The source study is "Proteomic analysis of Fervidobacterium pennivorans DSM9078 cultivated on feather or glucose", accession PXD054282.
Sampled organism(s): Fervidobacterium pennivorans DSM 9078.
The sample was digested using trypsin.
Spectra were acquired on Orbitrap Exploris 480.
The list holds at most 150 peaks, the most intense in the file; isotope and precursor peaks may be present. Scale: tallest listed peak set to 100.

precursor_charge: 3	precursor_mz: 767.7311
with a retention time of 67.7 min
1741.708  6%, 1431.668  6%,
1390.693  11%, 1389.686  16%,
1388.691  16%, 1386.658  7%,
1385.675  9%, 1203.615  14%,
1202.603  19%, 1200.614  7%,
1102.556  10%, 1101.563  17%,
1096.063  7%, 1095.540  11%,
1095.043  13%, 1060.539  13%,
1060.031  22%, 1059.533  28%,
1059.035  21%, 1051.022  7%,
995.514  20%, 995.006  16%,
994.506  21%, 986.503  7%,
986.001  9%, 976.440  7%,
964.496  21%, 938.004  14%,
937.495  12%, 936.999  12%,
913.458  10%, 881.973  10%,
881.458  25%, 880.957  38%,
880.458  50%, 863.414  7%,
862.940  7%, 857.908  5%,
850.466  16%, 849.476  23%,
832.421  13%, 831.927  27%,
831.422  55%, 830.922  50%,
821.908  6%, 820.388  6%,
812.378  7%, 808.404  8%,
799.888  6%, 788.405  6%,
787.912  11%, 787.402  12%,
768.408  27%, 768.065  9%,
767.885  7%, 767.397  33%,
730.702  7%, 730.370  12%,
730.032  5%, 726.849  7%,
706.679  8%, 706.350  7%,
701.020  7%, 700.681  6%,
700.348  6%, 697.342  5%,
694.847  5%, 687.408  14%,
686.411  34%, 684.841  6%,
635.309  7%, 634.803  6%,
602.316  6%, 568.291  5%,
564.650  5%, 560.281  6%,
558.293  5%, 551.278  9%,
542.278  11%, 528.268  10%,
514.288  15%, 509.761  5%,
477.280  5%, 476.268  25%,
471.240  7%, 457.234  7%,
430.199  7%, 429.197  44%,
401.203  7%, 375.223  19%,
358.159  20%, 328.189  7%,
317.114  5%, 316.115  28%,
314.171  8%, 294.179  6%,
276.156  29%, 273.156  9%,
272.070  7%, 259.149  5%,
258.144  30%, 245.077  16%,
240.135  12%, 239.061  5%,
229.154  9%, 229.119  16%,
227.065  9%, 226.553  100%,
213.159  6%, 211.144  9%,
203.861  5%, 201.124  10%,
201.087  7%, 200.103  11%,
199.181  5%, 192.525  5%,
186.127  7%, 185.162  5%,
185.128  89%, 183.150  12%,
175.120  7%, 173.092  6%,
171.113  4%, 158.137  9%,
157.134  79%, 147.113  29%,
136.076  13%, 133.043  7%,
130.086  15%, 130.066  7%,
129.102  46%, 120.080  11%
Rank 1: LAEDLVSGKWTHDYPITVEK - about even; alternatively IAEDLVSGKWTHDYPITVEK - about even
I/L variants: identical fragment masses.
Fragment assignments under the best match:
mz,ion
185.128,b_2
157.134,a_2
831.422,y_14^2 iso1
880.458,y_15^2
830.922,y_14^2
129.102,y_1-H2O
429.197,b_4
880.957,y_15^2 iso1
686.411,y_6
258.144,y_2-H2O
147.113,y_1
276.156,y_2
316.115,int(AED)
1059.533,y_18^2 iso1
831.927,y_14^2 iso2
476.268,y_4
881.458,y_15^2 iso2
849.476,y_7
1060.031,y_18^2 iso2
994.506,y_17^2
1059.035,y_18^2
964.496,y_8
995.514,y_17^2 iso2
358.159,int(EDL)
375.223,y_3
1202.603,y_10
1101.563,y_9
229.119,int(DL)
1389.686,y_11 iso1
1388.691,y_11
995.006,y_17^2 iso1
245.077,int(ED)
130.086,y_1-NH3
514.288,a_5
1203.615,y_10 iso1
687.408,y_6 iso1
938.004,y_16^2 iso2
832.421,y_14^2 iso3
136.076,immonium Y
1060.539,y_18^2 iso3
936.999,y_16^2
183.150,int(PI-CO)
937.495,y_16^2 iso1
787.402,y_13^2
730.370,y_19^3 iso1
542.278,b_5
1390.693,y_11 iso2
201.124,int(TV)
913.458,b_16^2
227.065,int(ED-H2O)
158.137,a_2 iso1
211.144,int(PI)
273.156,int(SGK)
986.001,y_17-NH3^2
551.278,y_9^2
808.404,b_14^2
314.171,b_3
201.087,int(AE)
130.066,y_2-NH3^2
430.199,b_4 iso1
730.702,y_19^3 iso2
1200.614,b_11
726.849,b_13^2
328.189,int(DLV)
401.203,a_4
986.503,y_17-NH3^2 iso1
213.159,int(LV)
173.092,int(AE-CO)
799.888,b_14-NH3^2
821.908,y_14-H2O^2
694.847,y_11^2
259.149,y_2-H2O iso1
730.032,y_19^3